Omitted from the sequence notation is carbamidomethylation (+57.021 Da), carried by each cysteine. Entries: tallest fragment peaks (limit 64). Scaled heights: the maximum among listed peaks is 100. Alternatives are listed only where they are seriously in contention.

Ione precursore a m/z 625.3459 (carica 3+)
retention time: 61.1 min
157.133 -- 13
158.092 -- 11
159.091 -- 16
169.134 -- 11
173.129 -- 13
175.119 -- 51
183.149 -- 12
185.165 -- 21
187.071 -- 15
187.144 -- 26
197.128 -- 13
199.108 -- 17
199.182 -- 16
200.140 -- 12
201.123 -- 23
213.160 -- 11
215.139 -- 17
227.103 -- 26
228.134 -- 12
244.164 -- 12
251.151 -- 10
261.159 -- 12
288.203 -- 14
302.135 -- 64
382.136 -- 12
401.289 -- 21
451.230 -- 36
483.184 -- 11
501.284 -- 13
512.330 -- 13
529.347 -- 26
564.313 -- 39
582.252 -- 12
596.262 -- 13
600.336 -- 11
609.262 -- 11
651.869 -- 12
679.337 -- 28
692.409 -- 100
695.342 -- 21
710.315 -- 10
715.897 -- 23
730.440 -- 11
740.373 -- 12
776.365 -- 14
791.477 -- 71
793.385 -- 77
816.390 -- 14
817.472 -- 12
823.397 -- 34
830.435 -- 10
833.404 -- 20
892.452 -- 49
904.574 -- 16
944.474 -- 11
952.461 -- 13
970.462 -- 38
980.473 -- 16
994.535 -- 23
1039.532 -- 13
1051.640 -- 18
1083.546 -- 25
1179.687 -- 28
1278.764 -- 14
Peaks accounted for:
692.409 → y5
791.477 → y6
175.119 → y1
970.462 → b8
823.397 → b7
1179.687 → y9
187.144 → a2
529.347 → y4
1083.546 → b9
695.342 → b6
401.289 → y3
185.165 → int(LV-CO)
1051.640 → y8
215.139 → b2
1278.764 → y10
288.203 → y2
596.262 → b5
197.128 → b2-H2O
952.461 → b8-H2O
382.136 → int(DEH)
261.159 → int(FL)
228.134 → int(VQ)
200.140 → int(VQ-CO)
483.184 → int(TDEH)
213.160 → int(LV)
158.092 → y1-NH3
Proposed sequence: LTDEHVQFLVYQILR
Estimated probability: 99%
Close rivals: none
Modified residues: none | Precursor mass error: +3.2 ppm | Bonds covered: 11 of 14 | Measured neutral mass: 1873.016 Da | Order taken from the database: L1-T2, D3-H5

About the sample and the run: Recorded for this sample: organism: Meandrina meandrites; material: coral nubbin (tissue with skeleton). Proteins were subjected to digestion with trypsin. Analysis was carried out on Orbitrap Fusion Lumos.